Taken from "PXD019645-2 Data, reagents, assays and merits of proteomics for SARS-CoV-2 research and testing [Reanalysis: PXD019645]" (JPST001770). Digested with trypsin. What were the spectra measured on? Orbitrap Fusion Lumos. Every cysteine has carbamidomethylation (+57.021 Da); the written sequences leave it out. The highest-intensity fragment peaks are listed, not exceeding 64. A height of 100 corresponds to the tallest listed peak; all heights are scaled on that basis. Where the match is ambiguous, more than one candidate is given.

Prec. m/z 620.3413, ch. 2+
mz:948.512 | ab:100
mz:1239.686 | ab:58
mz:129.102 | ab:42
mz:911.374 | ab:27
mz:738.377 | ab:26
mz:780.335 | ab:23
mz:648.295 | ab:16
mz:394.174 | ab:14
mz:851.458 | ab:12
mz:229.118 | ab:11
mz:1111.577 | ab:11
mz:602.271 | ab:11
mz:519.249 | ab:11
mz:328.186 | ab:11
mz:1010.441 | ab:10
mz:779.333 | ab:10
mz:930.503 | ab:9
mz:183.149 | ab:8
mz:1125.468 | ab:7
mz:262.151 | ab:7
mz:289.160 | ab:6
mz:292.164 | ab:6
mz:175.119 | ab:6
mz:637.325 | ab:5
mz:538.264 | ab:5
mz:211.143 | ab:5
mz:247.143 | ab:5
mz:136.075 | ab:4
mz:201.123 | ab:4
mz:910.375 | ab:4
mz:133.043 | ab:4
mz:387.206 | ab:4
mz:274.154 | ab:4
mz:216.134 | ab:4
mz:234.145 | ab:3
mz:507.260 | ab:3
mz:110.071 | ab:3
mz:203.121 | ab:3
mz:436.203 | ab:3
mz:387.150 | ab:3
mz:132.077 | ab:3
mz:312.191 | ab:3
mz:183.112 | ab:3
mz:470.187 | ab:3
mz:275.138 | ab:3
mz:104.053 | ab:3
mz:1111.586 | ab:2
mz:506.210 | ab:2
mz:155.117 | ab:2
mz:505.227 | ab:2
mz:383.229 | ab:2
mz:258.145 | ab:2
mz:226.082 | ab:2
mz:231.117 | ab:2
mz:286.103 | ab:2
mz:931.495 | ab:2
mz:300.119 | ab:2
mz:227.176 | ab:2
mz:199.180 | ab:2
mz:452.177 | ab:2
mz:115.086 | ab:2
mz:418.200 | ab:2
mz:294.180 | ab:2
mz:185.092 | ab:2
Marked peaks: 175.119: y1; 262.151: y2; 538.264: y4; 637.325: y5; 738.377: y6; 851.458: y7; 948.512: y8; 1111.577: y9; 292.164: b2; 930.503: y8-H2O; 931.495: y8-NH3; 274.154: b2-H2O; 275.138: b2-NH3; 294.180: internal-PLT-H2O; 312.191: internal-PLT; 136.075: imm. Y
Peptide: KYPLTVFESR, probability 99%
Modifications: none
Chemical formula: C58H90N14O16
Monoisotopic mass: 1238.6659 Da
Intensity explained: 36%
Backbone bonds with an ion: 8 of 9
Observed mass: 1238.668 Da